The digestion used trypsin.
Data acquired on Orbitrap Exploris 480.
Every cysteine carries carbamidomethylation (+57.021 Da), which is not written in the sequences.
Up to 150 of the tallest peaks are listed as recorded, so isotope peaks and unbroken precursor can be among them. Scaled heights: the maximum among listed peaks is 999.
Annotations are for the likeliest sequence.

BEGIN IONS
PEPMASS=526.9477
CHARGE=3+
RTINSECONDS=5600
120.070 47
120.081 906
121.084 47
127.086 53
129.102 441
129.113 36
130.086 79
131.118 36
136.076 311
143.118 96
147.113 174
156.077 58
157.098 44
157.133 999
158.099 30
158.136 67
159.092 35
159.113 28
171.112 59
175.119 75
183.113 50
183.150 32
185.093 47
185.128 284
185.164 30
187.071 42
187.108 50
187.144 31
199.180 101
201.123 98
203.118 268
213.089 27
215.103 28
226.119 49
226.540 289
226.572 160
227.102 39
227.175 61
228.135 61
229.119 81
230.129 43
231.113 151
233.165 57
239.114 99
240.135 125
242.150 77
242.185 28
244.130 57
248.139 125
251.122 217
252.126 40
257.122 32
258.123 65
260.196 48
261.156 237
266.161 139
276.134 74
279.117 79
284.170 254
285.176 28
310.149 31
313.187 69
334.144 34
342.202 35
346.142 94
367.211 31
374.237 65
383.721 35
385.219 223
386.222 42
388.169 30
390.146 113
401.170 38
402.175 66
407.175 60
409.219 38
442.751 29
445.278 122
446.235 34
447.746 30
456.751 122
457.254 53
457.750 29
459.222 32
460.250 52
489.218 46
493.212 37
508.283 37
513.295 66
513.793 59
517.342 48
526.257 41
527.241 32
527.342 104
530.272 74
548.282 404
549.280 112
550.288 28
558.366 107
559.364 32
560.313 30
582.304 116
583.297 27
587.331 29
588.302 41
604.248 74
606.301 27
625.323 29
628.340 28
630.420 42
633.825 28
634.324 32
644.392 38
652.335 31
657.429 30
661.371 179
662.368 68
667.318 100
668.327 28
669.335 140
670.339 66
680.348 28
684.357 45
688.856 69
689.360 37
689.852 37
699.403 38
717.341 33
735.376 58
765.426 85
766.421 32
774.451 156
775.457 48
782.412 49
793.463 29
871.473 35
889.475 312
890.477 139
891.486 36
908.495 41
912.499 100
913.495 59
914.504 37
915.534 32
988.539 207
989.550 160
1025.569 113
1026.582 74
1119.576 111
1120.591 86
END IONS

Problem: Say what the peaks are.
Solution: 147.113 y1 +K, 284.170 y2 +H, 385.219 y3 +T, 548.282 y4 +Y, 661.371 y5 +I, 774.451 y6 +L, 889.475 y7 +D, 988.539 y8 +V, 1119.576 y9 +M, 633.825 y10(2+) +F, 185.128 b2 +AL, 313.187 b3 +Q, 460.250 b4 +F, 129.102 y1-18, 130.086 y1-17, 266.161 y2-18, 367.211 y3-18, 530.272 y4-18, 871.473 y7-18, 625.323 y10-17(2+), 688.856 y11-18(2+), 157.133 a2, 187.108 int VD-28, 199.180 int LI-28, 201.123 int DL-28, 215.103 int VD, 227.175 int LI, 229.119 int DL, 239.114 int TH, 242.150 int LQ, 248.139 int QF-28, 251.122 int FM-28, 276.134 int QF, 279.117 int FM, 342.202 int DLI, 346.142 int MVD, 402.175 int YTH, 407.175 int QFM, 493.212 int FMVD, 120.081 immonium F, 136.076 immonium Y, 121.084 immonium F isotope, 158.136 a2 isotope, 252.126 int FM-28 isotope, 285.176 y2 isotope, 386.222 y3 isotope, 549.280 y4 isotope, 550.288 y4 2nd isotope, 634.324 y10(2+) isotope, 689.360 y11-18(2+) isotope, 775.457 y6 isotope, 890.477 y7 isotope, 891.486 y7 2nd isotope, 989.550 y8 isotope

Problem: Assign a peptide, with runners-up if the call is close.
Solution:
- ALQFMVDLIYTHK (confidence 99%)

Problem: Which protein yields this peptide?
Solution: Carbohydrate ABC transporter substrate-binding protein, CUT1 family (Ferpe_0504, H9UAU9), residues 221 to 233.

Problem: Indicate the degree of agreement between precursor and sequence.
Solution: Since the calculated m/z is 526.9498, the error works out to -4.0 ppm.